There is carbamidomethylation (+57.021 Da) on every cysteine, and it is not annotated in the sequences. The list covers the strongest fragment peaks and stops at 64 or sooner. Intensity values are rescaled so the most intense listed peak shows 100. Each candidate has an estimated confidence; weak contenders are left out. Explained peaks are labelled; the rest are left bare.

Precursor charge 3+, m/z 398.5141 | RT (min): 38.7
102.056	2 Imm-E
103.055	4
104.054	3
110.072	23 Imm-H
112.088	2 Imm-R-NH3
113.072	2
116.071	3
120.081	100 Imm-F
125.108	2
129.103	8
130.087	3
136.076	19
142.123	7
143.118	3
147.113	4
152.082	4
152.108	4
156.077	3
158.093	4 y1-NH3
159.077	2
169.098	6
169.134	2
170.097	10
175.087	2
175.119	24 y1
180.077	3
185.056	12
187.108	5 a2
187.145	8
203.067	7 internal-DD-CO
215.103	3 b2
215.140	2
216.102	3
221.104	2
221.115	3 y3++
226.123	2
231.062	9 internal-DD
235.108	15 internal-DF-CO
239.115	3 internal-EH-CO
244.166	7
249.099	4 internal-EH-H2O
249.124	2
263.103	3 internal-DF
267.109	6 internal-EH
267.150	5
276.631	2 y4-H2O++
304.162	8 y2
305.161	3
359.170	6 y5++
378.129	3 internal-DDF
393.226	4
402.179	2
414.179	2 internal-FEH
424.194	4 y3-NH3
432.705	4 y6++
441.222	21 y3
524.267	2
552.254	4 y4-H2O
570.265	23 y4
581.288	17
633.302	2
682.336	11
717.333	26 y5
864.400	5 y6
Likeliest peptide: VDDFFEHER, probability 99%
Molecular formula: C53H72N14O18
Precursor error: +4.7 ppm
Intensity explained: 64%
Bond coverage: 7 of 8
Specificity: one end was not made by the enzyme
Residues the ladder does not order: V1-D2

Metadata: The sample derives from Equus caballus. Sample details: material: synovial fluid; extract: ProteoMiner depleted. Protease used: trypsin. These spectra were measured on Q Exactive.